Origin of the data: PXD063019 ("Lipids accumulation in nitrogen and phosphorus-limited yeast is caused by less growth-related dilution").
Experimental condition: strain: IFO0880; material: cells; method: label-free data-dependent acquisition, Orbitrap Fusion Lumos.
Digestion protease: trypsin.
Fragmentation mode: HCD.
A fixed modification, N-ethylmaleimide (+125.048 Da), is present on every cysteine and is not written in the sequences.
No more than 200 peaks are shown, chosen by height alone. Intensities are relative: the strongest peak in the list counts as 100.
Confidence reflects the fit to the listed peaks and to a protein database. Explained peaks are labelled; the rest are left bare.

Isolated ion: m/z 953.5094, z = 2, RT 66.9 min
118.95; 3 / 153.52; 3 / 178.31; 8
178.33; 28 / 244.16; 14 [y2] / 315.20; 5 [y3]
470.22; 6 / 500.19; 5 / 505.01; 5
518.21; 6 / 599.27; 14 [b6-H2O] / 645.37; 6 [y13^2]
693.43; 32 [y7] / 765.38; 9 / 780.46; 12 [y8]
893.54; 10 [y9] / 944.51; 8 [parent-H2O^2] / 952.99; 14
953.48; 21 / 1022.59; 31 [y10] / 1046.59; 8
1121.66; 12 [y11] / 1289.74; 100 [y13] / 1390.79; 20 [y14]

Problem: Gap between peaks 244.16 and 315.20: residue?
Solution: The interval measures 71.04 and matches alanine (A), residue mass 71.04.

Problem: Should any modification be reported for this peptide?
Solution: No modification to report.

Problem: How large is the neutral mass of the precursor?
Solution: By the relation M = (m/z − 1.00728) × 2, M is 1905.004 Da.

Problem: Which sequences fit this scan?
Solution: VEGTETPAVELSPPALAPK - 0.99

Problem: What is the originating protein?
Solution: SH3 domain protein (Rt10032_c10g4164, A0A511KIF9, Rhodotorula toruloides), residues 806 to 824; number of other genes with the same peptide: 2.